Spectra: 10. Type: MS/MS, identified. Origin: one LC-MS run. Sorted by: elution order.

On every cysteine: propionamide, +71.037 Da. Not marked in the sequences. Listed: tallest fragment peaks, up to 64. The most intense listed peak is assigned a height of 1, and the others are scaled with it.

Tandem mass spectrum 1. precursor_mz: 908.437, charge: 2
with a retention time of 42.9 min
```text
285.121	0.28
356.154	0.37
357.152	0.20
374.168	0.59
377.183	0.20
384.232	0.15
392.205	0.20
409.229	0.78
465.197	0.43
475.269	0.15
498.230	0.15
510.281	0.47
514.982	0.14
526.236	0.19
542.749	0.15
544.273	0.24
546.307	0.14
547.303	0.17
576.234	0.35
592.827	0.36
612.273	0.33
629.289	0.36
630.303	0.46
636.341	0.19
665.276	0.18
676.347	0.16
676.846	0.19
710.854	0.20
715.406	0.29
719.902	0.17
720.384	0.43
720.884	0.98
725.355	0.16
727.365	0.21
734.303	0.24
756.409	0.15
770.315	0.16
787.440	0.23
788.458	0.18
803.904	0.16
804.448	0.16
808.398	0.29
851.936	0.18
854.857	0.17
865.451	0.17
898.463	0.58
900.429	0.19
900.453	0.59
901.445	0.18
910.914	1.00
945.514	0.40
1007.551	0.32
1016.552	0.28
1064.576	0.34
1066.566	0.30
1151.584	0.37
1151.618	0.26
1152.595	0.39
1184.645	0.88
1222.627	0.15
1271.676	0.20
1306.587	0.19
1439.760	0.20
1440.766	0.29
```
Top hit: AEYTEASGPCILTPHR (confidence 0.99)
Mods: only the fixed ones | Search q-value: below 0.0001 | From protein: 2-aminoethanethiol dioxygenase (ADO, Q96SZ5) | Observed mass: 1814.859 Da
Identified fragments: 409.229 (y3), 510.281 (y4), 1007.551 (y8), 1064.576 (y9), 1151.584 (y10), 1222.627 (y11), 676.347 (y12^2+), 808.398 (y14^2+), 465.197 (b4), 665.276 (b6), 1306.587 (b12), 392.205 (y3-17), 576.234 (b5-18), 734.303 (b7-18), 676.846 (y12^2+ iso1), 1152.595 (y10 iso1)

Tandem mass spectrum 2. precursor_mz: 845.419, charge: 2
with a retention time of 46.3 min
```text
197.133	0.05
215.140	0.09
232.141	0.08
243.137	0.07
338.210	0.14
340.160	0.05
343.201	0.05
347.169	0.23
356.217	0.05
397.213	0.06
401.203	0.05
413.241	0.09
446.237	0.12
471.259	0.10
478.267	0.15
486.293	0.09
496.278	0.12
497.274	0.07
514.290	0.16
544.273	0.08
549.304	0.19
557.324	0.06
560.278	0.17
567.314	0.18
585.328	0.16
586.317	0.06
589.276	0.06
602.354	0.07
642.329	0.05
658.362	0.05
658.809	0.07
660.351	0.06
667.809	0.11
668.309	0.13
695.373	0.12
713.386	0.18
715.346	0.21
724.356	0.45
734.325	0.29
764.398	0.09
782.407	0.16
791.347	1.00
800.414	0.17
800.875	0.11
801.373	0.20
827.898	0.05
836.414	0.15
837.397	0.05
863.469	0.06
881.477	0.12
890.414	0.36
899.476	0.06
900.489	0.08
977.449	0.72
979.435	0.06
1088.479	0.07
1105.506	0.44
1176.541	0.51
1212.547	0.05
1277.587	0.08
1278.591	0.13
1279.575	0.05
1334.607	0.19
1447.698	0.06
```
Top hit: EILGTAQSVGCNVDGR (confidence 0.99)
Mods: only the fixed ones | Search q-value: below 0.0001 | From protein: Large ribosomal subunit protein uL11 (RPL12, P30050) | Observed mass: 1688.823 Da
Identified fragments: 232.141 (y2), 347.169 (y3), 446.237 (y4), 560.278 (y5), 734.325 (y6), 791.347 (y7), 890.414 (y8), 977.449 (y9), 1105.506 (y10), 1176.541 (y11), 1277.587 (y12), 1334.607 (y13), 667.809 (y13^2+), 1447.698 (y14), 724.356 (y14^2+), 243.137 (b2), 356.217 (b3), 413.241 (b4), 514.290 (b5), 585.328 (b6), 713.386 (b7), 800.414 (b8), 899.476 (b9), 1088.479 (y10-17), 658.809 (y13-18^2+), 715.346 (y14-18^2+), 338.210 (b3-18), 496.278 (b5-18), 567.314 (b6-18), 695.373 (b7-18), 782.407 (b8-18), 881.477 (b9-18), 215.140 (a2), 486.293 (a5), 836.414 (precursor-18^2+), 343.201 (int(LGTA)), 668.309 (y13^2+ iso1)

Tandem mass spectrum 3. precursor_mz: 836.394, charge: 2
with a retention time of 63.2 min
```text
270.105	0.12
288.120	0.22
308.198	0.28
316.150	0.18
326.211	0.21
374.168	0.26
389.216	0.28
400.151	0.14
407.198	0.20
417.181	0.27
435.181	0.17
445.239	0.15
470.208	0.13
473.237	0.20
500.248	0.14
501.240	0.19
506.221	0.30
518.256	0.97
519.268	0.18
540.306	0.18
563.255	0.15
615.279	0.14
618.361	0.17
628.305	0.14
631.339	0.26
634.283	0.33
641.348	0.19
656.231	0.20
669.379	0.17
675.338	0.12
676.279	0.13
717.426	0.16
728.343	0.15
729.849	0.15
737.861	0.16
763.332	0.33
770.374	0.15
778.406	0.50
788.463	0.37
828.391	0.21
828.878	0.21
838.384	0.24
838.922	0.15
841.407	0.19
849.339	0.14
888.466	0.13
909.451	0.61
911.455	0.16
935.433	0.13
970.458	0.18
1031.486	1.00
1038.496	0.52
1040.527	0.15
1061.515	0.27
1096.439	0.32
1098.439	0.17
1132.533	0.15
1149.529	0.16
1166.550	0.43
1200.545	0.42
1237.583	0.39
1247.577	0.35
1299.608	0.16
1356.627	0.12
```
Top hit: AESFAQEMFIEQNK (confidence 0.99)
Mods: none | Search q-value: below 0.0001 | From protein: Shootin-1 (SHTN1, A0MZ66) | Observed mass: 1670.773 Da
Identified fragments: 389.216 (y3), 518.256 (y4), 631.339 (y5), 778.406 (y6), 909.451 (y7), 1038.496 (y8), 1166.550 (y9), 1237.583 (y10), 288.120 (b3), 435.181 (b4), 506.221 (b5), 634.283 (b6), 763.332 (b7), 500.248 (y4-18), 501.240 (y4-17), 1149.529 (y9-17), 270.105 (b3-18), 417.181 (b4-18)

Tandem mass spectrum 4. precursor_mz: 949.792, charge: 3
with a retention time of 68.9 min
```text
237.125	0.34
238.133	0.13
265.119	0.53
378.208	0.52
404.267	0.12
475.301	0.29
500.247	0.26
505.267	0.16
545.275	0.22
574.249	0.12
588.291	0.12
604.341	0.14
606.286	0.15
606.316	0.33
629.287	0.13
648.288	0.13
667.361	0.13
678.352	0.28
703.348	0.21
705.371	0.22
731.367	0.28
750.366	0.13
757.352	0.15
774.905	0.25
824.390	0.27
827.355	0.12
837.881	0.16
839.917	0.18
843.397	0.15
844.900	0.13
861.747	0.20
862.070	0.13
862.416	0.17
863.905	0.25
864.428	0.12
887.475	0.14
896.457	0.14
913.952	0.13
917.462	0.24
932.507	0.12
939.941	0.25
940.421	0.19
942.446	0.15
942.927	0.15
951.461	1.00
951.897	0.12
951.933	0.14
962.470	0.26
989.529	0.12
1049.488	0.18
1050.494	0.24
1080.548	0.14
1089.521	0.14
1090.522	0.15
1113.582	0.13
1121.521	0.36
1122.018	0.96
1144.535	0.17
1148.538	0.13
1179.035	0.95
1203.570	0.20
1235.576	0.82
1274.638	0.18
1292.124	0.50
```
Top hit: TYLLDGSCM[Oxidation]VEESGTLESQLEATKR (confidence 0.90)
Mods: oxidation on M9 | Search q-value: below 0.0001 | From protein: Spectrin alpha chain, non-erythrocytic 1 (SPTAN1, Q13813) | Observed mass: 2846.354 Da
Identified fragments: 404.267 (y3), 475.301 (y4), 604.341 (y5), 932.507 (y8), 774.905 (y14^2+), 962.470 (y17^2+), 1049.488 (y18^2+), 1121.521 (y20^2+), 1179.035 (y21^2+), 1235.576 (y22^2+), 1292.124 (y23^2+), 861.747 (y23^3+), 265.119 (b2), 378.208 (b3), 606.316 (b5), 750.366 (b7), 1089.521 (y20-64^2+), 1203.570 (y22-64^2+), 237.125 (a2), 505.267 (int(YLLD))

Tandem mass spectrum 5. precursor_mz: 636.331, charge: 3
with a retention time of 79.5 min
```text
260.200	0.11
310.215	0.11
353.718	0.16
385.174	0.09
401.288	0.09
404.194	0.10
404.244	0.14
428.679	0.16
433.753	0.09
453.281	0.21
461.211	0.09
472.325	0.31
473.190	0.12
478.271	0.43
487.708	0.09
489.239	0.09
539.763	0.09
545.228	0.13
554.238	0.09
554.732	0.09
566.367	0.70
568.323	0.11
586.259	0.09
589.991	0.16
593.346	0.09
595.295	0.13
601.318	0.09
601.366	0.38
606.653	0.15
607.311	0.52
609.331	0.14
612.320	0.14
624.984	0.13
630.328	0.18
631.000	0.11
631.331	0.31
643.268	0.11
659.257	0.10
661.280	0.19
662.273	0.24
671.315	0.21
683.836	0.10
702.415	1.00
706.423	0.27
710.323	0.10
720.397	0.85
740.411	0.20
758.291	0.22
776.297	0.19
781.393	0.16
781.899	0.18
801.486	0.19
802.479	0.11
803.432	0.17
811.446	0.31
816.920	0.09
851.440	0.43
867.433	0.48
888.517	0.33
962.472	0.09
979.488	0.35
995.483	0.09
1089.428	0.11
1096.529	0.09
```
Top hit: AGKPVICATQM[Oxidation]LESMIK (confidence 0.99)
Mods: oxidation on M11 | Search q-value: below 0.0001 | From protein: Pyruvate kinase PKM (PKM, P14618) | Observed mass: 1905.971 Da
Identified fragments: 260.200 (y2), 478.271 (y4), 607.311 (y5), 720.397 (y6), 867.433 (y7), 995.483 (y8), 1096.529 (y9), 671.315 (y11^2+), 453.281 (b5), 566.367 (b6), 740.411 (b7), 811.446 (b8), 803.432 (y7-64), 489.239 (y8-18^2+), 539.763 (y9-18^2+), 816.920 (y14-18^2+), 630.328 (precursor-18^3+), 310.215 (int(PVI))

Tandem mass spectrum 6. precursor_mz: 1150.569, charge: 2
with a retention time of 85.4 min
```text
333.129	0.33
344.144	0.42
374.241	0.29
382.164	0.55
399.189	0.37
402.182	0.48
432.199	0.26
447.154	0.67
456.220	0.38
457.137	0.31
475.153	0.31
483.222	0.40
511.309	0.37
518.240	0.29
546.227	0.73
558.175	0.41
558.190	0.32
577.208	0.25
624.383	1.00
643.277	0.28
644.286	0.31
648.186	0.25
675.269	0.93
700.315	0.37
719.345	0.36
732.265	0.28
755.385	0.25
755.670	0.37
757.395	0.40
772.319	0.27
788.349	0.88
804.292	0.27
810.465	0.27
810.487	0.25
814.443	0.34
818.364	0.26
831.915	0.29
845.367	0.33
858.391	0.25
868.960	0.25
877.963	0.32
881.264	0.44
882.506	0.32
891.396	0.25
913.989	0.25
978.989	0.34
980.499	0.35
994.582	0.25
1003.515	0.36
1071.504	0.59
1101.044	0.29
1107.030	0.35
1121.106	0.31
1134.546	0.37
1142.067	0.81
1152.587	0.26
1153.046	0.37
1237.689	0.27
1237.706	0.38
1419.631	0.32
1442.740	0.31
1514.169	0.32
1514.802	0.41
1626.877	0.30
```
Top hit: VEDMAELTCLNEASVLHNLK (confidence 0.99)
Mods: only the fixed ones | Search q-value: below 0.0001 | Observed mass: 2299.123 Da
Identified fragments: 374.241 (y3), 511.309 (y4), 624.383 (y5), 810.487 (y7), 1237.689 (y11), 877.963 (y15^2+), 978.989 (y17^2+), 1101.044 (y19^2+), 344.144 (b3), 546.227 (b5), 675.269 (b6), 788.349 (b7), 1419.631 (b12), 868.960 (y15-18^2+), 1142.067 (precursor-17^2+), 402.182 (int(CLN)), 447.154 (int(EDMA))

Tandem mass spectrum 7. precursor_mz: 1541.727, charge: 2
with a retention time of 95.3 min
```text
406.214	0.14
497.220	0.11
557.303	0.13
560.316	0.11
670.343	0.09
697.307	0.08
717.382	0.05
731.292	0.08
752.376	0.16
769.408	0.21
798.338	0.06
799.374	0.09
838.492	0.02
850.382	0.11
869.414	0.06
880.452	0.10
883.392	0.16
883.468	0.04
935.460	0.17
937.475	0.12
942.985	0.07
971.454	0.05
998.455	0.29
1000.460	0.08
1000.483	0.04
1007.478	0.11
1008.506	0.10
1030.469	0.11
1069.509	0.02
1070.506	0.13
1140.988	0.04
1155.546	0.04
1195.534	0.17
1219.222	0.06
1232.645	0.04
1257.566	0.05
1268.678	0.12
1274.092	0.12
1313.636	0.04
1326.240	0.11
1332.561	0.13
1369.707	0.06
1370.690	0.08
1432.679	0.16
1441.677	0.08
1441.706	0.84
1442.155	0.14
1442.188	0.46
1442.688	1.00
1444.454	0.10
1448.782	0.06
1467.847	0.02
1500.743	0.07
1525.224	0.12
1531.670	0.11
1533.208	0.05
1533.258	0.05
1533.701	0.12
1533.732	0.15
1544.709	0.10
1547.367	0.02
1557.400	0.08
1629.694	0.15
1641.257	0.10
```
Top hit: AEPPQCTSLAWSADGQTLFAGYTDNLVR (confidence 0.90)
Mods: only the fixed ones | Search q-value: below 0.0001 | From protein: Small ribosomal subunit protein RACK1 (RACK1, P63244) | Observed mass: 3081.439 Da
Identified fragments: 717.382 (y6), 880.452 (y7), 937.475 (y8), 1008.506 (y9), 1268.678 (y11), 1369.707 (y12), 1007.478 (y18^2+), 1441.706 (y26^2+), 697.307 (b6), 798.338 (b7), 998.455 (b9), 1069.509 (b10), 1432.679 (y26-18^2+), 1533.208 (precursor-17^2+), 497.220 (int(PPQC)), 1533.701 (precursor-17^2+ iso1)

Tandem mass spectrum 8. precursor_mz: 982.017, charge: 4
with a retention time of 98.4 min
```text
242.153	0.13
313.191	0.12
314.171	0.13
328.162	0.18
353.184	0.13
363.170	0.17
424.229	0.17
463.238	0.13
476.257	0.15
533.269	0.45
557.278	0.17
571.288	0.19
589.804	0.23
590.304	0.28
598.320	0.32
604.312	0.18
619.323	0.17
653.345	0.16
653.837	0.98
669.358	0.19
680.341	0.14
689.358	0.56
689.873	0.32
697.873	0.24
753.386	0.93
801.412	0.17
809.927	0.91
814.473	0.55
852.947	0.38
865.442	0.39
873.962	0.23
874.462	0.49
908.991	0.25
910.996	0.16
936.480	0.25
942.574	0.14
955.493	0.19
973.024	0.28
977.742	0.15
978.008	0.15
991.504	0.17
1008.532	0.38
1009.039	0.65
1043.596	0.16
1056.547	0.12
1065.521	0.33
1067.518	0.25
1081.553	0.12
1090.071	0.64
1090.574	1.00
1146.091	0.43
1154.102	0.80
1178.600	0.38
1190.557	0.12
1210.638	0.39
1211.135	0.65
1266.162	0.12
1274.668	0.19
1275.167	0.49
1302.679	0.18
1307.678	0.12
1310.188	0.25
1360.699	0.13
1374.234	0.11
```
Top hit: KVHEEEIAELQAQIQYAQISVEMDVTKPDLSAALK (confidence 0.90)
Mods: none | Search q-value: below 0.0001 | From protein: Neurofilament light polypeptide (NEFL, P07196) | Observed mass: 3924.039 Da
Identified fragments: 814.473 (y8), 942.574 (y9), 1043.596 (y10), 908.991 (y17^2+), 973.024 (y18^2+), 1008.532 (y19^2+), 1090.071 (y20^2+), 1154.102 (y21^2+), 1210.638 (y22^2+), 1274.668 (y23^2+), 1310.188 (y24^2+), 1374.234 (y25^2+), 865.442 (b7), 936.480 (b8), 1065.521 (b9), 533.269 (b9^2+), 1178.600 (b10), 589.804 (b10^2+), 653.837 (b11^2+), 689.358 (b12^2+), 753.386 (b13^2+), 809.927 (b14^2+), 873.962 (b15^2+), 955.493 (b16^2+), 1081.553 (y20-17^2+), 1266.162 (y23-17^2+), 476.257 (b4-18), 1360.699 (b12-17), 680.341 (b12-18^2+), 801.412 (b14-17^2+), 1146.091 (b20-18^2+), 977.742 (precursor-17^4+), 242.153 (int(LQ)), 313.191 (int(LQA)), 314.171 (int(EIA)), 328.162 (int(QAQ)), 363.170 (int(QYA)), 590.304 (b10^2+ iso1), 1009.039 (y19^2+ iso1), 1090.574 (y20^2+ iso1), 1211.135 (y22^2+ iso1), 1275.167 (y23^2+ iso1)

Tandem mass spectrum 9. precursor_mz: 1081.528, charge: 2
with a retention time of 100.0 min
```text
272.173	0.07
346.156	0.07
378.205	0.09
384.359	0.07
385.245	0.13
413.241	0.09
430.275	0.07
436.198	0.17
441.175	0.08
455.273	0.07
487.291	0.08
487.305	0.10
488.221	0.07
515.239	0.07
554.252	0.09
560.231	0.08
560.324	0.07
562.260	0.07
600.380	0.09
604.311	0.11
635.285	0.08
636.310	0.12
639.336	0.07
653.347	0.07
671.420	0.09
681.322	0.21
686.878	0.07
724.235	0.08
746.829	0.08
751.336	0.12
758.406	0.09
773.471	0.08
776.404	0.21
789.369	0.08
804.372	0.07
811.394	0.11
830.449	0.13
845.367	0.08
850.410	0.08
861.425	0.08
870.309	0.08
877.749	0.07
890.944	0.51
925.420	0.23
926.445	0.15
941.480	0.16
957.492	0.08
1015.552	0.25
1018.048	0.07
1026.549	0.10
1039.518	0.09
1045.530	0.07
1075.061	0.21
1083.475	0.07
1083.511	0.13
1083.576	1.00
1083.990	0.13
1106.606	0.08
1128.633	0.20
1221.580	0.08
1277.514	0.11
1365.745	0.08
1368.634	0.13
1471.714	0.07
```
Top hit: FYAPTTIFIDEIDSICSR (confidence 0.90)
Mods: only the fixed ones | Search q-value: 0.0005 | From protein: Katanin p60 ATPase-containing subunit A-like 1 (KATNAL1, Q9BW62) | Observed mass: 2161.041 Da
Identified fragments: 436.198 (y3), 636.310 (y5), 751.336 (y6), 1221.580 (y10), 1368.634 (y11), 890.944 (y15^2+), 926.445 (y16^2+), 681.322 (b6), 941.480 (b8), 562.260 (b5-18), 776.404 (b7-18), 413.241 (int(PTTI))

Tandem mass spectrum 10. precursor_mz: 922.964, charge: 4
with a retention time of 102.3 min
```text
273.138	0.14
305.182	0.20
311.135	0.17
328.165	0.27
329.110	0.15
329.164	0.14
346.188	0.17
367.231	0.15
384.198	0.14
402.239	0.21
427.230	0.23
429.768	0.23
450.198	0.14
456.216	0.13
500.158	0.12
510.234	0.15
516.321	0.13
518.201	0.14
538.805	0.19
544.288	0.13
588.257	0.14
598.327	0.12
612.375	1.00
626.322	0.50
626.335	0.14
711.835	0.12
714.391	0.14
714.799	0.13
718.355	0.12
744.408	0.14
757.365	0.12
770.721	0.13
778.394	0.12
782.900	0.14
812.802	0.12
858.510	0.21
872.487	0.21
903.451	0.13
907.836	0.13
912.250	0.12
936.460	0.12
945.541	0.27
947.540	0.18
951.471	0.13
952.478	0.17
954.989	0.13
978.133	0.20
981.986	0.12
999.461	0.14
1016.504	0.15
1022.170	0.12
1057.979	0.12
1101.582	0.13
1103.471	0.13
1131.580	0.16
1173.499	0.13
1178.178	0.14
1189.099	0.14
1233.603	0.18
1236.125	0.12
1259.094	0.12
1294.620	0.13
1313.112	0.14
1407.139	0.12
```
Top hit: AQQVQAPVELYSDWLTVGHVDEFMSFVPIPGTK (confidence 0.90)
Mods: none | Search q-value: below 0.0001 | From protein: Protein-arginine deiminase type-2 (PADI2, Q9Y2J8) | Observed mass: 3687.827 Da
Identified fragments: 305.182 (y3), 402.239 (y4), 612.375 (y6), 858.510 (y8), 945.541 (y9), 538.805 (y10^2+), 328.165 (b3), 427.230 (b4), 626.322 (b6), 951.471 (b9), 1233.603 (b22^2+), 311.135 (b3-17), 1407.139 (b25-18^2+)

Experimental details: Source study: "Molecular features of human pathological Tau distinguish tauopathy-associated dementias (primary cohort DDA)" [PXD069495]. The sample was taken from Homo sapiens. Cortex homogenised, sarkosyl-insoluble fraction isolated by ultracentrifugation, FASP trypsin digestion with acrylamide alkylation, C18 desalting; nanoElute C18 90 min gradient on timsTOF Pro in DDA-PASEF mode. Experimental condition: material: cerebral cortex; clinical group: Alzheimer disease; extract: sarkosyl-insoluble fraction. The peptides come from proteins digested with trypsin. The experiment used timsTOF Pro as its mass spectrometer.